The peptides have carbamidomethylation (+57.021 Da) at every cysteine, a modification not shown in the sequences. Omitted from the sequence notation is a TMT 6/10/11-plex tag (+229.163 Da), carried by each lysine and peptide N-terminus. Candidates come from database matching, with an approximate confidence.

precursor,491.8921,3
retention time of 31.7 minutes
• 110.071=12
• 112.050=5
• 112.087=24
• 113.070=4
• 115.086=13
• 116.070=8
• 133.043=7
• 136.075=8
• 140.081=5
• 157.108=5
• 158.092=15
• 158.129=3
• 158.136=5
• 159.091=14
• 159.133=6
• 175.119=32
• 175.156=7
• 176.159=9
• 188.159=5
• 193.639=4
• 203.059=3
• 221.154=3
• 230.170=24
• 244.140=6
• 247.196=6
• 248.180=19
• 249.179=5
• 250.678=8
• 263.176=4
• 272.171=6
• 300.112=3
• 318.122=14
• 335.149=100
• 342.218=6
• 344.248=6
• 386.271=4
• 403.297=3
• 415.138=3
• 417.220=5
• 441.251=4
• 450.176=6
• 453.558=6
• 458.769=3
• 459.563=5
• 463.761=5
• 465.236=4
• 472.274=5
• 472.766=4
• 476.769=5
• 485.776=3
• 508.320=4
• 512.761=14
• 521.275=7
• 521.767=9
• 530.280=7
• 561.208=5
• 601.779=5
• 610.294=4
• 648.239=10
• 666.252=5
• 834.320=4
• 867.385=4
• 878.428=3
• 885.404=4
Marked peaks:
- y2, 335.15
- y1, 175.12
- tag ion, 230.17
- Imm-R-17, 112.09
- y1-17, 158.09
- y2-17, 318.12
- Imm-W, 159.09
- y5-98, 648.24
- b6-98^2, 521.28
- Imm-C(cam), 133.04
- y3, 450.18
- y1-18, 157.11
- y4-18, 561.21
- b5-98^2, 463.76
- b1, 386.27
- y6-98, 834.32
- b2-17^2, 263.18
- b1^2, 193.64
- b4-17, 878.43
Peptide call: RRWS(+79.97)EDCR
Estimated confidence: firm, 99%
Mods: phosphorylation on S4
Molecular formula: C54[13C]4H94N20[15N]O20PS
Calculated mass: 1472.6547 Da
Precursor mass error: -0.1 ppm
From protein: ETS domain-containing transcription factor ERF (ERF, P50548)
Organism: Homo sapiens
Residues the ladder does not order: R2-E5

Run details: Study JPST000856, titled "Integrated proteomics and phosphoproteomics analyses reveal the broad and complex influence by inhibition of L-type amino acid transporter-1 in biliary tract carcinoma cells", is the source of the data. The sample comes from Homo sapiens. Proteolytic enzyme: trypsin. Run on Q Exactive.